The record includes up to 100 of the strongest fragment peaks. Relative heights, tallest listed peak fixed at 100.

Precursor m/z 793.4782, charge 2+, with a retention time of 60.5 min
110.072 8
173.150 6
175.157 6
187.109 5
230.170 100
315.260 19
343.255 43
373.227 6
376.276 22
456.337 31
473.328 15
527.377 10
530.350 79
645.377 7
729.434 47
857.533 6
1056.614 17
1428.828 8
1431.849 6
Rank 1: (+229.16)-LLASDVLDGPK(+229.16), 0.99
Modified residues: a TMT 6/10/11-plex tag on the N-terminus and a TMT 6/10/11-plex tag on K11
Precursor mass error: -4.7 ppm
Matched intensity: 90%
Backbone bonds with an ion: 8 of 10
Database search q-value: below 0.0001
Source protein: Tudor domain-containing protein 1 (tdrd1, Q58EK5)
Species: Danio rerio
Measured neutral mass: 1584.942 Da
Order not shown by the fragments: S4-D5, V6-L7
Peak assignments: y1 376.276, y2 473.328, y3 530.350, y4 645.377, y6 857.533, b1 343.255, b2 456.337, b3 527.377, b5 729.434, b8 1056.614, a1 315.260, whole tag 230.170

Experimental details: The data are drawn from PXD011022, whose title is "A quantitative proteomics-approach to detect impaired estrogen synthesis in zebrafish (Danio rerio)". The sample comes from Danio rerio. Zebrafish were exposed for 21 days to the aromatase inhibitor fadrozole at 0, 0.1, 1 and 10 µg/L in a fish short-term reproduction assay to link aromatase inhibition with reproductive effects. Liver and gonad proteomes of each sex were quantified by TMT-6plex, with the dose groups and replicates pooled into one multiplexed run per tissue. Experimental condition: material: testis; time: 21 days exposure. Digestion of the proteins employed trypsin. The peptides were measured on Q Exactive.